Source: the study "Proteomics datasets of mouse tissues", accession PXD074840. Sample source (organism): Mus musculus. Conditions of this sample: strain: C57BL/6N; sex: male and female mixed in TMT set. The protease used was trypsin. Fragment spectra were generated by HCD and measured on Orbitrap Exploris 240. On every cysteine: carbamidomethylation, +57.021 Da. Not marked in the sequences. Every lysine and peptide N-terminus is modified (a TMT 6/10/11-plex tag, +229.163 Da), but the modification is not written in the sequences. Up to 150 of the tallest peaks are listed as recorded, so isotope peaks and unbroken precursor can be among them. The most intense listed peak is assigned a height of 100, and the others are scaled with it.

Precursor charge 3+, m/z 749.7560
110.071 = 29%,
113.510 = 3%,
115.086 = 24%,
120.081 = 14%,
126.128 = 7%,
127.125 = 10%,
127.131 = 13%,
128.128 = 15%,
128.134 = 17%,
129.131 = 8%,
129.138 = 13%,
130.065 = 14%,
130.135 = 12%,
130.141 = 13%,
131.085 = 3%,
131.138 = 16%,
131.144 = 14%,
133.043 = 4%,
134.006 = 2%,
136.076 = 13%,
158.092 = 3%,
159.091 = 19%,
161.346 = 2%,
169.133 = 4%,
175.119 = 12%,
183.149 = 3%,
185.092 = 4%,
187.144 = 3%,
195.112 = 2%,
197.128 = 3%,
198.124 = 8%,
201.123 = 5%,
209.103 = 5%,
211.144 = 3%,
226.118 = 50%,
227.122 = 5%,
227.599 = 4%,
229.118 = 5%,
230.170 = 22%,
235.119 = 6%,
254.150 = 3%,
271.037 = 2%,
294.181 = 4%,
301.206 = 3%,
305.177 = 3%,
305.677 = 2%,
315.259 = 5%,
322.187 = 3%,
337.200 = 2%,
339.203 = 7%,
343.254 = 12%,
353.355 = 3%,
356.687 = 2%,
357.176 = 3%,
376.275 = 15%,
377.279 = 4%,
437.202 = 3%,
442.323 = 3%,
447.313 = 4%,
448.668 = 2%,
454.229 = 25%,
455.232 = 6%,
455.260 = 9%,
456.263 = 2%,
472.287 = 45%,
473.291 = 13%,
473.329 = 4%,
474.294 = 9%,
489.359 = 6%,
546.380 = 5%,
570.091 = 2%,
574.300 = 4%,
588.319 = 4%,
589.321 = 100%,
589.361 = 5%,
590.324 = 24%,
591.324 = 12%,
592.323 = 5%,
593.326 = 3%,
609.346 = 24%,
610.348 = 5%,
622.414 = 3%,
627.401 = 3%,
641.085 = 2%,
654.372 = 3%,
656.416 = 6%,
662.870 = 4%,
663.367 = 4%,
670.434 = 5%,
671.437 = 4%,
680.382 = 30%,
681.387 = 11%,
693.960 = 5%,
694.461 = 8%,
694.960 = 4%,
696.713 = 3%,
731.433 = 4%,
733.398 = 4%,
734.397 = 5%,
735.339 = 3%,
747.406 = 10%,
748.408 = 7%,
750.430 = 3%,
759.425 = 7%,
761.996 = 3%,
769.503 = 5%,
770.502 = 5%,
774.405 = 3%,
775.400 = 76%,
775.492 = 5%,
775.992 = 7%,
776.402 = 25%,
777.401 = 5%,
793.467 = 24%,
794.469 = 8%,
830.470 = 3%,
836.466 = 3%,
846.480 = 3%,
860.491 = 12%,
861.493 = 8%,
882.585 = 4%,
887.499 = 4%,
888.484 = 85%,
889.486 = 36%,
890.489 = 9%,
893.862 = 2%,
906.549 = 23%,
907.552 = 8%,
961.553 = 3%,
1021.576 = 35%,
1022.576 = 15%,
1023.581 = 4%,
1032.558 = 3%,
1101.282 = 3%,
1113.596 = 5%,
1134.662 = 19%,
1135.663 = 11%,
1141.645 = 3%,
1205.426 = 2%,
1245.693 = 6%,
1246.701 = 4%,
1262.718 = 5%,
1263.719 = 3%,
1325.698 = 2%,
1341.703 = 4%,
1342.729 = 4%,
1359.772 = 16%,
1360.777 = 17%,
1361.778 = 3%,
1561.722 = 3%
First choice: IMDWLPQIDLLAHPSIR [0.99]
Elemental formula: C101[13C]4H168N25[15N]O26S
Backbone bonds with an ion: 13 of 16
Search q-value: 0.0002
Protein: UDP-glucuronosyltransferase 3A1 (Ugt3a1, Q3UP75)
Species: Mus musculus
Precursor neutral mass: 2246.246 Da
Order not shown by the fragments: M2-D3, P14-I16
Annotated peaks:
175.119,y1
472.287,y4
609.346,y5
305.177,y5^2
680.382,y6
793.467,y7
906.549,y8
1021.576,y9
1134.662,y10
1262.718,y11
1359.772,y12
343.254,b1
589.321,b3
775.400,b4
888.484,b5
1113.596,b7
1341.703,b9
158.092,y1-NH3
455.260,y4-NH3
1245.693,y11-NH3
315.259,a1
747.406,a4
860.491,a5
183.149,int LP-CO
185.092,int PS
198.124,int PQ-CO
201.123,int SI
209.103,int AH
211.144,int LP
226.118,int PQ
229.118,int ID
235.119,int HP
322.187,int LAH
339.203,int LPQ
357.176,int QID
454.229,int PQID
110.071,imm H
159.091,imm W
230.170,intact tag
126.128,tag reporter
127.125,tag reporter
127.131,tag reporter
128.128,tag reporter
128.134,tag reporter
129.131,tag reporter
129.138,tag reporter
130.135,tag reporter
130.141,tag reporter
131.138,tag reporter
131.144,tag reporter
227.122,int PQ isotope
455.232,int PQID isotope
456.263,y4-NH3 isotope
473.291,y4 isotope
474.294,y4 2nd isotope
590.324,b3 isotope
591.324,b3 2nd isotope
592.323,b3 3rd isotope
610.348,y5 isotope
681.387,y6 isotope
748.408,a4 isotope
776.402,b4 isotope
777.401,b4 2nd isotope
794.469,y7 isotope
861.493,a5 isotope
889.486,b5 isotope
890.489,b5 2nd isotope
907.552,y8 isotope
1022.576,y9 isotope
1023.581,y9 2nd isotope
1135.663,y10 isotope
1246.701,y11-NH3 isotope
1263.719,y11 isotope
1360.777,y12 isotope
1361.778,y12 2nd isotope